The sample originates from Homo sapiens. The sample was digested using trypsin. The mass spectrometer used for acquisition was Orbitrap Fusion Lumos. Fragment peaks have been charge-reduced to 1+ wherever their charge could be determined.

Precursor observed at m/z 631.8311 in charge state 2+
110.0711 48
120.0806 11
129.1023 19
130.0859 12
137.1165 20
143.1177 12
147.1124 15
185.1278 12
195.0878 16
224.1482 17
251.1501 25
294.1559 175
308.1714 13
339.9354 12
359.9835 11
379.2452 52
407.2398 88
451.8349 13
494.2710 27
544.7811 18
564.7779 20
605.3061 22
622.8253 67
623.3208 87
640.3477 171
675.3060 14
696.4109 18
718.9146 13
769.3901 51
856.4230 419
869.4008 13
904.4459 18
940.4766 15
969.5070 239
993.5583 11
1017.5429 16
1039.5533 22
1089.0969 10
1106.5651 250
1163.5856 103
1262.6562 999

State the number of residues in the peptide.
Length: 11 residues.

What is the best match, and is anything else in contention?
VGHLSEPLMNR(+10), probability 0.99

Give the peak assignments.
185.1278: y1
640.3477: y5
769.3901: y6
856.4230: y7
969.5070: y8
1106.5651: y9
1163.5856: y10
294.1559: b3
407.2398: b4
494.2710: b5
623.3208: b6
544.7811: y9-H2O^2
605.3061: b6-H2O
129.1023: a2
379.2452: a4
622.8253: precursor-H2O^2
1262.6562: precursor
195.0878: internal-GH
251.1501: internal-HL
308.1714: internal-GHL
110.0711: immonium H

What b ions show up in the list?
b3, b4, b5 and b6.